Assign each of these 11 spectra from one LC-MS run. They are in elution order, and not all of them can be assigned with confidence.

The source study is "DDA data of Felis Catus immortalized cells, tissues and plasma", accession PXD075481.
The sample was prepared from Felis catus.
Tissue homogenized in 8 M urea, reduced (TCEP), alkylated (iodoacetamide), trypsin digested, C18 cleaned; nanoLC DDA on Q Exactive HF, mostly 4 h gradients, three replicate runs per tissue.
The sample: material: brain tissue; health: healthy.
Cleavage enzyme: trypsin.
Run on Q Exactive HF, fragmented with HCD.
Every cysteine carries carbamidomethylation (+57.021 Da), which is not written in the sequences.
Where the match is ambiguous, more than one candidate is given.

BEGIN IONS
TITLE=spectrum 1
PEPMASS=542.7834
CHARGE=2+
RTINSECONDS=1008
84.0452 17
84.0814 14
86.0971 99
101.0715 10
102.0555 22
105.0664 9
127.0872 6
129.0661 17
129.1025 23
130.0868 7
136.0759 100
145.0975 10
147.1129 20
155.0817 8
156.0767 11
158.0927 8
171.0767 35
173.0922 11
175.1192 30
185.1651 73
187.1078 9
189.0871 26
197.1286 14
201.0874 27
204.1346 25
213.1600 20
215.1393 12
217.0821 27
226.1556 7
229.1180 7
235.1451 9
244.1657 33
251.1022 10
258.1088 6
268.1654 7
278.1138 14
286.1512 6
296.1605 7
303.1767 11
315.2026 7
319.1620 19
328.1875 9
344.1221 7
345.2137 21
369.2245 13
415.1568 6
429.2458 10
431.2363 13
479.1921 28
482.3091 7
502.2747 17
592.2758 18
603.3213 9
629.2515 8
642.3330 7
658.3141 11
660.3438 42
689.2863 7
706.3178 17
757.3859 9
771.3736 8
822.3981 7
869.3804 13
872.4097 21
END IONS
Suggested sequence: VLDVNDNAPK 0.95
Monoisotopic mass: 1083.5560 Da
Taxon: Felis catus
Explained peaks: imm. L/I at 86.0971, a2 at 185.1651, y2 at 244.1657, y1-H2O at 129.1025, y8 at 872.4097, y1 at 147.1129, b2 at 213.1600, imm. K-NH3 at 84.0814, y6 at 658.3141, y4 at 429.2458, b3 at 328.1875, y7 at 757.3859, int NDN at 344.1221, y2-H2O at 226.1556, y1-NH3 at 130.0868, y3 at 315.2026, int NDNA at 415.1568

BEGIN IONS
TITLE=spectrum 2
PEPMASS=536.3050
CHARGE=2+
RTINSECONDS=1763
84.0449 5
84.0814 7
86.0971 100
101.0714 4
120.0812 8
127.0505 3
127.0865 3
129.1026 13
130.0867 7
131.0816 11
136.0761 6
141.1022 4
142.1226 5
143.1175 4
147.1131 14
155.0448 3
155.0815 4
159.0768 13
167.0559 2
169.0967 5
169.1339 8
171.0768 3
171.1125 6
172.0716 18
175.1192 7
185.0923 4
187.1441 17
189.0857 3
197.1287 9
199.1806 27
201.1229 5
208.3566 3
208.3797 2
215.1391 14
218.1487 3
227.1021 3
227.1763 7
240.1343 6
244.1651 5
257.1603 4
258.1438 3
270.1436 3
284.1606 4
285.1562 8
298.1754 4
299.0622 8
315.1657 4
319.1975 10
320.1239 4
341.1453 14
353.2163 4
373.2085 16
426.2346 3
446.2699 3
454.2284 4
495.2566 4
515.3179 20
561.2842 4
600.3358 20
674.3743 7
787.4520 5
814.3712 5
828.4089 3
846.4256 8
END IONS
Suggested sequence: GNIIISTPEK 0.90
Monoisotopic mass: 1070.5972 Da
Taxon: Felis catus
Explained peaks: imm. L/I at 86.0971, b2 at 172.0716, y3 at 373.2085, y1 at 147.1131, y1-H2O at 129.1026, b3 at 285.1562, y1-NH3 at 130.0867, y6 at 674.3743, imm. K-NH3 at 84.0814, y7 at 787.4520, imm. E-H2O at 84.0449, a3 at 257.1603, y5 at 561.2842, b2-NH3 at 155.0448, y2-H2O at 258.1438

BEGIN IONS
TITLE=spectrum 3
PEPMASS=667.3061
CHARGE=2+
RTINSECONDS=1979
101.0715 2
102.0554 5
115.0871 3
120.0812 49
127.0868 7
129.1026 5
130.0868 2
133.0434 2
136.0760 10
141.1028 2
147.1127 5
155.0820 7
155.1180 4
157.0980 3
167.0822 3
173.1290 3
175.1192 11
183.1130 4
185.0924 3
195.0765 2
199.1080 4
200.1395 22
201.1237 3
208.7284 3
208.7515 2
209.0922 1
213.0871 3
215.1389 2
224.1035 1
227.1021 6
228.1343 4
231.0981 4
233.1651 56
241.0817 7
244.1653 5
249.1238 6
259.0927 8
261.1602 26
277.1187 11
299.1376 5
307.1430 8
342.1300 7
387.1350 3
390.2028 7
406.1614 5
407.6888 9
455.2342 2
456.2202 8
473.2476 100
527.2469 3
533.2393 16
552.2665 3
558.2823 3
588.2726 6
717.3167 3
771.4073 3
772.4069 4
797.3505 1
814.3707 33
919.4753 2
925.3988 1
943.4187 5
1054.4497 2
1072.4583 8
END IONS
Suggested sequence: LFEEPEDPSNR via the M+1 peak 0.90
Monoisotopic mass: 1331.5994 Da
Explained peaks: y4 at 473.2476, a2 at 233.1651, imm. F at 120.0812, y7 at 814.3707, b2 at 261.1602, y1 at 175.1192, int FE at 277.1187, y7 2+ at 407.6888, y4-NH3 at 456.2202, int EE at 259.0927, y9 at 1072.4583, int EE-H2O at 241.0817, b3 at 390.2028, int PED at 342.1300, int FE-CO at 249.1238, y5 at 588.2726, int EP at 227.1021, int FEE at 406.1614, imm. E at 102.0554, y8 at 943.4187, int PSN at 299.1376, int EE-CO at 231.0981, int EP-CO at 199.1080, y6 at 717.3167, int PS at 185.0924, int DP at 213.0871, int PS-H2O at 167.0822, int PS-CO at 157.0980, y9-H2O at 1054.4497, y4-H2O at 455.2342, y7-NH3 at 797.3505, int EP-H2O at 209.0922, y8-H2O at 925.3988

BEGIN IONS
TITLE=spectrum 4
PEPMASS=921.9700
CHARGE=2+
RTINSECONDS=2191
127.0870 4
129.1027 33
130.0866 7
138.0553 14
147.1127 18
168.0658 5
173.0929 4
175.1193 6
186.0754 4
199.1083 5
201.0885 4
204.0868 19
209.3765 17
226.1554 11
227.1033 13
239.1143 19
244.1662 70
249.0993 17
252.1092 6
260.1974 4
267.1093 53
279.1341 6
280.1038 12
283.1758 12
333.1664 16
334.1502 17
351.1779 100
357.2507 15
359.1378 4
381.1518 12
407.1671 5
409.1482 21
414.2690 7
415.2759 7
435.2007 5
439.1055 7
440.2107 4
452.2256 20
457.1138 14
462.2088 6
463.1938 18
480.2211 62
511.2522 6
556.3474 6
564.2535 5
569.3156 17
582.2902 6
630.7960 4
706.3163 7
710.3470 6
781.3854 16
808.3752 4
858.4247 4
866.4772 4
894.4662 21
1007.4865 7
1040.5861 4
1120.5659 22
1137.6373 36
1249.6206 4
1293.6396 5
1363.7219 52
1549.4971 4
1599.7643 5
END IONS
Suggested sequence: VNHEPEPPSSAAAGAALPK 0.90
Monoisotopic mass: 1841.9272 Da
Taxon: Felis catus
Explained peaks: b3 at 351.1779, y2 at 244.1662, b4 at 480.2211, int HE at 267.1093, y15 at 1363.7219, y13 at 1137.6373, y1-H2O at 129.1027, a4 at 452.2256, int HE-CO at 239.1143, y1 at 147.1127, b4-NH3 at 463.1938, b3-NH3 at 334.1502, int HE-H2O at 249.0993, y13 2+ at 569.3156, b3-H2O at 333.1664, y3 at 357.2507, int EP at 227.1033, int NHE at 381.1518, y2-H2O at 226.1554, b6 at 706.3163, y1-NH3 at 130.0866, int PPSSAA at 511.2522, b4-H2O at 462.2088, y6 at 556.3474, int NH at 252.1092, b17 at 1599.7643, int EP-CO at 199.1083, b11-H2O 2+ at 564.2535, y12 at 1040.5861

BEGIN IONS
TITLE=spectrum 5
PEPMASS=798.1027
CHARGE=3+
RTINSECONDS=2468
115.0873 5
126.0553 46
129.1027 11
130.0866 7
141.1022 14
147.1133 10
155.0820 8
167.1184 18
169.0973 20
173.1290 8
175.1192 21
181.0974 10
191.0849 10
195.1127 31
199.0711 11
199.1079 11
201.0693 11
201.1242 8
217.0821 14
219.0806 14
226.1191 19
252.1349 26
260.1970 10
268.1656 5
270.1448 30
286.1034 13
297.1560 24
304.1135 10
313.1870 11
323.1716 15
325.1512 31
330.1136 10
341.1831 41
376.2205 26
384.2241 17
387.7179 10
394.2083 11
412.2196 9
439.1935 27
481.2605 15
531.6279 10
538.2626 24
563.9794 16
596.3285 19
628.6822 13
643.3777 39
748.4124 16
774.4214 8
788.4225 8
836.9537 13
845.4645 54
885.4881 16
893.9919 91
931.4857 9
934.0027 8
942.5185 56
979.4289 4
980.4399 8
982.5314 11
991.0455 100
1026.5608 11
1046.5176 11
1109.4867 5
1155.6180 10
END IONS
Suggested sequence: APTAAPPPPPPSRPGVGAPPPPPNR 0.90
Monoisotopic mass: 2391.2811 Da
Taxon: Felis catus
Explained peaks: y20 2+ at 991.0455, y18 2+ at 893.9919, y19 2+ at 942.5185, y8 at 845.4645, b4 at 341.1831, int PP at 195.1127, b3 at 270.1448, b3-H2O at 252.1349, y1 at 175.1192, b2 at 169.0973, int GAP at 226.1191, int PP-CO at 167.1184, a5 at 384.2241, y15 2+ at 748.4124, b4-H2O at 323.1716, a2 at 141.1022, y17-NH3 2+ at 836.9537, a4 at 313.1870, y21 2+ at 1026.5608, y20-NH3 2+ at 982.5314, b5-H2O at 394.2083, int PT at 199.1079, y12 at 1155.6180, y7 2+ at 387.7179, int PT-H2O at 181.0974, b5 at 412.2196, int PG at 155.0820, y7 at 774.4214, y16-NH3 2+ at 788.4225, y19-NH3 2+ at 934.0027

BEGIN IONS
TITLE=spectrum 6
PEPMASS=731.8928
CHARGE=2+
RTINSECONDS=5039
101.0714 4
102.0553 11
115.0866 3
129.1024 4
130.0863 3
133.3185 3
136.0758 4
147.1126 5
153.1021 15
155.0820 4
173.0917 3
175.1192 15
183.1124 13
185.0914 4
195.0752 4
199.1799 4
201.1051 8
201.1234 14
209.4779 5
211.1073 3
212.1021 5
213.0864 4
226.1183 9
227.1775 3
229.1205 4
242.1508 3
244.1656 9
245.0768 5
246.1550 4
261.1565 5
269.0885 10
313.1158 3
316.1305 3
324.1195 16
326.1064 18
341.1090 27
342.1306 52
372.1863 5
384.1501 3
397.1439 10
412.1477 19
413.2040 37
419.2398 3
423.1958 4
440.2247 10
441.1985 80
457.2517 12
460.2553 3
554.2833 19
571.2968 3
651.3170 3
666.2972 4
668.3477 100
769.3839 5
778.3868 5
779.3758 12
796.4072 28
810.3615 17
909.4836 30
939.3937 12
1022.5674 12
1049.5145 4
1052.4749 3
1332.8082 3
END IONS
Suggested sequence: (pyro)-QTEVLLQPNPNAR 0.99
Monoisotopic mass: 1461.7576 Da
Taxon: Felis catus
Explained peaks: y6 at 668.3477, b4 at 441.1985, b3 at 342.1306, a4 at 413.2040, y8 at 909.4836, y7 at 796.4072, b5 at 554.2833, b3-H2O at 324.1195, y1 at 175.1192, int EV-CO at 201.1234, y9 at 1022.5674, y7-NH3 at 779.3758, y4 at 457.2517, imm. E at 102.0553, y4-NH3 at 440.2247, int QP at 226.1183, int PN at 212.1021, b2 at 213.0864, b2-H2O at 195.0752, int PNPN at 423.1958, imm. Q at 101.0714, a2 at 185.0914, int EV at 229.1205, int LL-CO at 199.1799, y2 at 246.1550, y6-NH3 at 651.3170, int LQ at 242.1508, int LL at 227.1775, int EV-H2O at 211.1073, y5 at 571.2968

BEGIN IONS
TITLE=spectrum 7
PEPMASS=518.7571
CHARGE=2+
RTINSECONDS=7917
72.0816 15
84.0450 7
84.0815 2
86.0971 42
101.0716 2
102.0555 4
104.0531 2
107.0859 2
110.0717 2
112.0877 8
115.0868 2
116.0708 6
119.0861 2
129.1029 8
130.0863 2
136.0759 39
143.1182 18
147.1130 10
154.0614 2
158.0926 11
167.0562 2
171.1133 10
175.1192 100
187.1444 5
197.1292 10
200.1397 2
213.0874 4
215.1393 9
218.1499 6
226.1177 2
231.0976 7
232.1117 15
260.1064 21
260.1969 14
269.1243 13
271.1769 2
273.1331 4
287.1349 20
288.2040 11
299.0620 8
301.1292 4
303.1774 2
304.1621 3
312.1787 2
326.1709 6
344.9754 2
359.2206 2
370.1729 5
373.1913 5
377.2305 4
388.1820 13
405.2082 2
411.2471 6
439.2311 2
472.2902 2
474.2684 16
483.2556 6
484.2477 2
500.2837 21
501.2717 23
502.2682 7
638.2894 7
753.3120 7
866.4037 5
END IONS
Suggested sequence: AVIDYNGER 0.60
Explained peaks: y1 at 175.1192, imm. L/I at 86.0971, imm. Y at 136.0759, y2-NH3 at 287.1349, a2 at 143.1182, imm. V at 72.0816, y1-NH3 at 158.0926, b2 at 171.1133, imm. R-NH3 at 112.0877, y6 at 753.3120, imm. E-H2O at 84.0450, y5 at 638.2894, y7 at 866.4037, imm. E at 102.0555, y2 at 304.1621

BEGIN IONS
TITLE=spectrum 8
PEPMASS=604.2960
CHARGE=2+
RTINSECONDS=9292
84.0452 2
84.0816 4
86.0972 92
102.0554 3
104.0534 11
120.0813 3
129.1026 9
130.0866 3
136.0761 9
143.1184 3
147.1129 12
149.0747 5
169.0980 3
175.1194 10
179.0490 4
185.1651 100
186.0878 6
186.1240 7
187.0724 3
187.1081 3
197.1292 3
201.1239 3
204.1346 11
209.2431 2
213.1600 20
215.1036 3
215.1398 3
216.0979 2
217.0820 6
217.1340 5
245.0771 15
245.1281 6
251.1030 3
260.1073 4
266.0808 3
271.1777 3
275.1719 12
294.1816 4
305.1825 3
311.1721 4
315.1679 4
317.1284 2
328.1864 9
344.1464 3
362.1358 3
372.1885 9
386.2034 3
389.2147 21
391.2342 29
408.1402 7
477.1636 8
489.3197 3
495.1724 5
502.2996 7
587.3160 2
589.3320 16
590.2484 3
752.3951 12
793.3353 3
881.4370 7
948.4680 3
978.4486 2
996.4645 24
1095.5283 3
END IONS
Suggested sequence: MQAQAMLEGTK 0.45 or KMM(ox)TDVPANGK 0.05
More than one sequence is compatible with the scan.
Explained peaks (top candidate): imm. L/I at 86.0972, y1 at 147.1129, imm. M at 104.0534, y1-H2O at 129.1026, b2 at 260.1073, imm. K-NH3 at 84.0816, y1-NH3 at 130.0866, y3 at 305.1825, y9 at 948.4680, imm. E at 102.0554, imm. E-H2O at 84.0452
Likely also present: LVDEYSLNAGK (2+, m/z 604.81): y2 at 204.1346, b2 at 213.1600, y3 at 275.1719, b3 at 328.1864, y4 at 389.2147, y5 at 502.2996, y6 at 589.3320, y7 at 752.3951, y8 at 881.4370, y9 at 996.4645, y10 at 1095.5283

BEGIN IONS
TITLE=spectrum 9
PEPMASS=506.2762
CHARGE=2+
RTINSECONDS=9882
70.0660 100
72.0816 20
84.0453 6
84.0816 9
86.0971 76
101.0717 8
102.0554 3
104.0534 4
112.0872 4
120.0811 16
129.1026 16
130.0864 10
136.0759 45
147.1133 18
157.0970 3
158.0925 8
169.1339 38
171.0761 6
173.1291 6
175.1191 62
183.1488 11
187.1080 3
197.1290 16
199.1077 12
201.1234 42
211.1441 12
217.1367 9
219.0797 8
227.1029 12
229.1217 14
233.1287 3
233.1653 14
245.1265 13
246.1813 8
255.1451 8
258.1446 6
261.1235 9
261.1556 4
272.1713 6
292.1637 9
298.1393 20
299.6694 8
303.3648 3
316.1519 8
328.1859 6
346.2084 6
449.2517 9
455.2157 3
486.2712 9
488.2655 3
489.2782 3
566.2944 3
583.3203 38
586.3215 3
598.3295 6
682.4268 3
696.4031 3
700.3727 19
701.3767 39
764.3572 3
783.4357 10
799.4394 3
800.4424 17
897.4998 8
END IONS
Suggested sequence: DLSLPPVDR 0.75
Explained peaks: imm. P at 70.0660, imm. L/I at 86.0971, y1 at 175.1191, a2 at 201.1234, y5 at 583.3203, int PV-CO at 169.1339, b3-H2O at 298.1393, imm. V at 72.0816, int PV at 197.1290, b2 at 229.1217, int LP at 211.1441, int LP-CO at 183.1488, y7 at 783.4357, y5 2+ at 292.1637, y4 at 486.2712, b3 at 316.1519, y1-NH3 at 158.0925, imm. R-NH3 at 112.0872, y6 at 696.4031, y5-NH3 at 566.2944

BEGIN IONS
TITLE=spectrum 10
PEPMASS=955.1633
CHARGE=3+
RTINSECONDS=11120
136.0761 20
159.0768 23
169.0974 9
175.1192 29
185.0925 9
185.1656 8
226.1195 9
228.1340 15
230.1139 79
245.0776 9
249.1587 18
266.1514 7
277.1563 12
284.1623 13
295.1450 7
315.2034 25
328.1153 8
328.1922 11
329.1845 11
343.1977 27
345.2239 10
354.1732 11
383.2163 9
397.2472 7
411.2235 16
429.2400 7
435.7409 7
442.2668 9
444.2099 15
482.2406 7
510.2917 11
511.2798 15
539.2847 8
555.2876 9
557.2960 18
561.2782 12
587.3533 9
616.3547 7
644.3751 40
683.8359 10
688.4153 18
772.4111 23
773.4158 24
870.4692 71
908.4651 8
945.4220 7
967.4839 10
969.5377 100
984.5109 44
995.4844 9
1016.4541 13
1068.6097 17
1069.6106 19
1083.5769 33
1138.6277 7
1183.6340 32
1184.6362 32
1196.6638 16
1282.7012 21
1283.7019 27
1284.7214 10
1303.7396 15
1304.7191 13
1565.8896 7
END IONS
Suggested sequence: EDTPAGQQAQLNLSTLLVNPEGPTLTR 0.90
Monoisotopic mass: 2862.4723 Da
Taxon: Felis catus
Explained peaks: y8 at 870.4692, y9 at 984.5109, y6 at 644.3751, y10 at 1083.5769, y1 at 175.1192, y7 at 773.4158, y11 at 1196.6638, y9-NH3 at 967.4839, y5 at 587.3533, int PAG at 226.1195, b2 at 245.0776, b3-H2O at 328.1153, y8 2+ at 435.7409, y21-NH3 2+ at 1138.6277

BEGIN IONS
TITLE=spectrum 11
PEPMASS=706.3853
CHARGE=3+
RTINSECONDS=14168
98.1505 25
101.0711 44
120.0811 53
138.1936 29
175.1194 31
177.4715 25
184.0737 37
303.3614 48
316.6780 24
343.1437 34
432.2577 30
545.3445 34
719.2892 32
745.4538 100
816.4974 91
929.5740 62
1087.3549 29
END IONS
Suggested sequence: CTVQTEIQEVIASILLSGR 0.90
Monoisotopic mass: 2116.1198 Da
Taxon: Felis catus
Explained peaks: y7 at 745.4538, y8 at 816.4974, y9 at 929.5740, imm. Q at 101.0711, y5 at 545.3445, b3-H2O at 343.1437, b6 at 719.2892, y1 at 175.1194, y4 at 432.2577